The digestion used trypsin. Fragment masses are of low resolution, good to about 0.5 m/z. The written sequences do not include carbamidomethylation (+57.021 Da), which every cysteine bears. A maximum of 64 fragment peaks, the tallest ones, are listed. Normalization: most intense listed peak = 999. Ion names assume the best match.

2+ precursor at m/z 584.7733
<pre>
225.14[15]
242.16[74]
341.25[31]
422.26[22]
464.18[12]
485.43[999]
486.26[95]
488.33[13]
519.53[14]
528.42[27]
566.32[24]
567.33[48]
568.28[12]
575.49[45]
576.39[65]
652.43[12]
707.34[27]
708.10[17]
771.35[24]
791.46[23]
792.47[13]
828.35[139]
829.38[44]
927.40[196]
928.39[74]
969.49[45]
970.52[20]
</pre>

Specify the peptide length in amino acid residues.
Its length is 10 residues.

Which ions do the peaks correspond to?
927.40 (y8), 828.35 (y7), 242.16 (b2), 928.39 (y8+i), 829.38 (y7+i), 341.25 (b3), 528.42 (y9^2), 771.35 (y6), 566.32 (b6-H2O), 422.26 (y3), 225.14 (b2-NH3)

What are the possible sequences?
LQVGGEYSCR [0.99]